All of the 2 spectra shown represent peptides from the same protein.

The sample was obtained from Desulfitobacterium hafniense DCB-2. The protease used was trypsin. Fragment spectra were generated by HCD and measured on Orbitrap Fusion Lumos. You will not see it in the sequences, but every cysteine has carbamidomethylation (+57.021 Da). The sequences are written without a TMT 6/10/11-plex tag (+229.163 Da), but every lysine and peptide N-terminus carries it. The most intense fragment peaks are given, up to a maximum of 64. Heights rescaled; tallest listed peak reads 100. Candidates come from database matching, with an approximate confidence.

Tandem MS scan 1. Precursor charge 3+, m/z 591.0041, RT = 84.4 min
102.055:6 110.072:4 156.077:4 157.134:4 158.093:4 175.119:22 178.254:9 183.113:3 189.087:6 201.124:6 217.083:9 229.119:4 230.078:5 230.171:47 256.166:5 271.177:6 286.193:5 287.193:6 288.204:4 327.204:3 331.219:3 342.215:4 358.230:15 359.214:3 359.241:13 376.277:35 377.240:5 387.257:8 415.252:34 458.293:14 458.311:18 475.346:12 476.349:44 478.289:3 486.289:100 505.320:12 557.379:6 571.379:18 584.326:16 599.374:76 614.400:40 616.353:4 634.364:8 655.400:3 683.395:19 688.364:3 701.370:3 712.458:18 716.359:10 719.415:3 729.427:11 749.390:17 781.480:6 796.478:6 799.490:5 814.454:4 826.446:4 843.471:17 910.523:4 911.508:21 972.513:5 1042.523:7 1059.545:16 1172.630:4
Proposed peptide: GQAIISENDGVVAIR, probability 99%
Fragment matches:
102.055 6 imm(E)
110.072 4 ?
156.077 4 ?
157.134 4 ?
158.093 4 y1-NH3
175.119 22 y1
178.254 9 ?
183.113 3 internal-IS-H2O
189.087 6 internal-SE-CO
201.124 6 internal-IS
217.083 9 internal-SE
229.119 4 ?
230.078 5 internal-ND
230.171 47 tag ion
256.166 5 internal-GVV
271.177 6 y2-NH3
286.193 5 ?
287.193 6 b1
288.204 4 y2
327.204 3 internal-GVVA
331.219 3 ?
342.215 4 y3-NH3
358.230 15 ?
359.214 3 ?
359.241 13 y3
376.277 35 ?
377.240 5 ?
387.257 8 a2
415.252 34 b2
458.293 14 a3
458.311 18 y4
475.346 12 ?
476.349 44 ?
478.289 3 ?
486.289 100 b3
505.320 12 ?
557.379 6 y5
571.379 18 a4
584.326 16 ?
599.374 76 b4
614.400 40 y6
616.353 4 ?
634.364 8 ?
655.400 3 ?
683.395 19 ?
688.364 3 ?
701.370 3 ?
712.458 18 b5
716.359 10 ?
719.415 3 ?
729.427 11 y7
749.390 17 ?
781.480 6 b6-H2O
796.478 6 ?
799.490 5 b6
814.454 4 ?
826.446 4 y8-NH3
843.471 17 y8
910.523 4 b7-H2O
911.508 21 b7-NH3
972.513 5 y9
1042.523 7 y10-NH3
1059.545 16 y10
1172.630 4 y11

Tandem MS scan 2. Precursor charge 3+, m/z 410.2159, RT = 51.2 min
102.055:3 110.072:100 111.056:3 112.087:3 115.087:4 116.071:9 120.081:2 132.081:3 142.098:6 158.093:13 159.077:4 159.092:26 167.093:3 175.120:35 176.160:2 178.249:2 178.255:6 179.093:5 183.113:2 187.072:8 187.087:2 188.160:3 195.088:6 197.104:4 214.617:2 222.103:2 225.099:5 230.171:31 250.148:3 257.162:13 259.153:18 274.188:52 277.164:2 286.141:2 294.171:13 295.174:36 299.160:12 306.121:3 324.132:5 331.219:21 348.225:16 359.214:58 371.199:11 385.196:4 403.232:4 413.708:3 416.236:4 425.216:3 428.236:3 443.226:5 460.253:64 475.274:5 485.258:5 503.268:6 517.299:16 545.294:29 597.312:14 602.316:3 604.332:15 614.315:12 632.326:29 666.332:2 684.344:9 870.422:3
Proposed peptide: EWSHGEVR, probability 99%
Fragment matches:
102.055 3 imm(E)
110.072 100 imm(H)
111.056 3 ?
112.087 3 imm(R-NH3)
115.087 4 ?
116.071 9 ?
120.081 2 ?
132.081 3 ?
142.098 6 ?
158.093 13 y1-NH3
159.077 4 internal-GE-CO
159.092 26 imm(W)
167.093 3 internal-HG-CO
175.120 35 y1
176.160 2 ?
178.249 2 ?
178.255 6 ?
179.093 5 ?
183.113 2 ?
187.072 8 internal-GE
187.087 2 ?
188.160 3 ?
195.088 6 internal-HG
197.104 4 internal-SH-CO
214.617 2 ?
222.103 2 ?
225.099 5 internal-SH
230.171 31 tag ion
250.148 3 ?
257.162 13 y2-NH3
259.153 18 ?
274.188 52 y2
277.164 2 ?
286.141 2 internal-GEV
294.171 13 ?
295.174 36 ?
299.160 12 y5^2+
306.121 3 internal-HGE-H2O
324.132 5 internal-HGE
331.219 21 a1
348.225 16 ?
359.214 58 b1
371.199 11 ?
385.196 4 b4^2+
403.232 4 y3
413.708 3 b5^2+
416.236 4 ?
425.216 3 ?
428.236 3 ?
443.226 5 y4-NH3
460.253 64 y4
475.274 5 ?
485.258 5 ?
503.268 6 ?
517.299 16 a2
545.294 29 b2
597.312 14 y5
602.316 3 ?
604.332 15 a3
614.315 12 b3-H2O
632.326 29 b3
666.332 2 y6-H2O
684.344 9 y6
870.422 3 y7

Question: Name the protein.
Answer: DNA-directed RNA polymerase subunit beta' (rpoC, Q250N9).

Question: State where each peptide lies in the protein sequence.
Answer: EWSHGEVR (28-35), GQAIISENDGVVAIR (928-942).

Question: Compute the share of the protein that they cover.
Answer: The peptides cover 23 of the 1161 residues, i.e. 2%.